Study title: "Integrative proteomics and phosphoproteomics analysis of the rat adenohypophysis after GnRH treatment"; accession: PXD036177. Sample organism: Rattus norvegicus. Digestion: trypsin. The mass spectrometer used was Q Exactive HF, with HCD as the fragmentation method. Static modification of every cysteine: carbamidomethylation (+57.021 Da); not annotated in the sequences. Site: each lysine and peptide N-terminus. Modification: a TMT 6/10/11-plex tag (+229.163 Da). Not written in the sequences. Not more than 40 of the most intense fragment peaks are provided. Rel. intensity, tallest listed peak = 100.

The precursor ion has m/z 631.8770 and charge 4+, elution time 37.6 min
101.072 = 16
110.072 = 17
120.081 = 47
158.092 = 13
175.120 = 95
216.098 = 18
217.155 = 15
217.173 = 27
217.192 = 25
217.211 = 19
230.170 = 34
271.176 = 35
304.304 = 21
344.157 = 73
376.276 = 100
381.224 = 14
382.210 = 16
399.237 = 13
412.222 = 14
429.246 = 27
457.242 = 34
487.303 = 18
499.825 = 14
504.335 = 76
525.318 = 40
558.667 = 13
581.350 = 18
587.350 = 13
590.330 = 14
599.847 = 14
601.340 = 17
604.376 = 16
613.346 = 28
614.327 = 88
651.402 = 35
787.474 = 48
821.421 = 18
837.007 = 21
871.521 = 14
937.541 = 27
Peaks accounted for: y1 (376.276); y2 (504.335); y3 (651.402); b7++ (787.474); b7+++ (525.318); b8++ (837.007); b9+++ (587.350); b10++ (937.541); y2-NH3 (487.303); b9-H2O++ (871.521); imm. Q (101.072); imm. F (120.081); whole tag (230.170)
Best hit: KKELEEEVSNFQK
Reliability: 0.99
Lower-ranked matches: none
Modified residues: only the fixed ones; Elemental formula: C102[13C]16H194N22[15N]4O33; Mass error: +2.7 ppm; Cleavages seen: 6 of 12; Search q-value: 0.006; Protein's organism: Rattus norvegicus; Measured neutral mass: 2523.479 Da; Stretches of unproven order: K1-E7